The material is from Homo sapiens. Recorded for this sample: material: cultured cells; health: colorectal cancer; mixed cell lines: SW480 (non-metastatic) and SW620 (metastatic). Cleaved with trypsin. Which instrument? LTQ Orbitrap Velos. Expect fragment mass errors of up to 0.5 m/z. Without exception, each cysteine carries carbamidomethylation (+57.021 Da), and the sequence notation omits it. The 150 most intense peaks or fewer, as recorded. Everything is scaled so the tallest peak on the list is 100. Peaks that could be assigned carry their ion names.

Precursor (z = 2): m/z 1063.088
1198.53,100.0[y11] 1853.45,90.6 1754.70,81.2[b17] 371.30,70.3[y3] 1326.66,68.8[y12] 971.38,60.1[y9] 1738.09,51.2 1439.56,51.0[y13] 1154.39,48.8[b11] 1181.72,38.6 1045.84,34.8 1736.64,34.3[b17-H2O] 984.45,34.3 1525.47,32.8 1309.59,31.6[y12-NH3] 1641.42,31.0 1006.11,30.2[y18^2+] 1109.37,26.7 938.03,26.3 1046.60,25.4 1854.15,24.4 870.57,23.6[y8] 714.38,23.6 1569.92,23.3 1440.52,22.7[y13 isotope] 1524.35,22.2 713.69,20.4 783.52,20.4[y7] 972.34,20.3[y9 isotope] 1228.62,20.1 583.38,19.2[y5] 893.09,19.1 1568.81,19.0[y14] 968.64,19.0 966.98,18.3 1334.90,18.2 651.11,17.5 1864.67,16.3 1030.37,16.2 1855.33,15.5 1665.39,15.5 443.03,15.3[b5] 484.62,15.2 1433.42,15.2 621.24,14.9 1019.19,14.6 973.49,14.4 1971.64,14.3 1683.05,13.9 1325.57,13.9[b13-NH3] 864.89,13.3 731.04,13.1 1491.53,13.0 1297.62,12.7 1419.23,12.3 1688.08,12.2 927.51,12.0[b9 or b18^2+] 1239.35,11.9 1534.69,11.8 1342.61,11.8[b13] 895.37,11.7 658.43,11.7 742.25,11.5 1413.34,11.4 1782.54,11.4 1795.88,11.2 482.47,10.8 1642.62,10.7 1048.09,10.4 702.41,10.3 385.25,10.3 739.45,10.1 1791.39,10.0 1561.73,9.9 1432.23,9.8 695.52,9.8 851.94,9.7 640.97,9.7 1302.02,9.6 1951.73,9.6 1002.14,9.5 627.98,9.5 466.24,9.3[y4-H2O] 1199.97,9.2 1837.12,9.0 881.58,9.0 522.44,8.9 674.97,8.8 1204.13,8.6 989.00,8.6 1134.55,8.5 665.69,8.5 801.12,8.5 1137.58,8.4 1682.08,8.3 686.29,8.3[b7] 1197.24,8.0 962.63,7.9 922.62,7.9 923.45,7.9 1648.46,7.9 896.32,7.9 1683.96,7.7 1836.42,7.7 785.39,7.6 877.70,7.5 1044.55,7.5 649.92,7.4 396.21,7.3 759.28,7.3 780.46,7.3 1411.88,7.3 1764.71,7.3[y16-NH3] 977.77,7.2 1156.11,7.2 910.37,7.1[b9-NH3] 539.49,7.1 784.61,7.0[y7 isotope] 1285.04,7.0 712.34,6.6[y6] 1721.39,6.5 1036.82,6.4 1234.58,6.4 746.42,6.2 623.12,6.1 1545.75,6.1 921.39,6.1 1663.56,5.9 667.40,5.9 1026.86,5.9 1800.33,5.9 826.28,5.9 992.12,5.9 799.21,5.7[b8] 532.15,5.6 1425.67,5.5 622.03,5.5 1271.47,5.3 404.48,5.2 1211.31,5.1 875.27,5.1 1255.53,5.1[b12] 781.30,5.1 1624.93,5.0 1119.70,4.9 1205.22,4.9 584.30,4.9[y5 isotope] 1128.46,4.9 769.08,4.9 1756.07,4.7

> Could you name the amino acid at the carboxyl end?
That is arginine (R).

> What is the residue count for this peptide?
It has 20 residues.

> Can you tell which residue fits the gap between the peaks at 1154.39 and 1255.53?
The difference is 101.14, which corresponds to threonine (T), residue mass 101.05.

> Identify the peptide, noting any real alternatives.
GGKTVNELQNLTSAEVIVPR, 0.99

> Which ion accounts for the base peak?
The peak at m/z 1198.53 is the ion y11, which here means the last 11 residues (NLTSAEVIVPR), charge 1+.

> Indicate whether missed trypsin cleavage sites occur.
1 missed, following K3.

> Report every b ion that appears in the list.
b5, b7, b8, b11, b12, b13 and b17.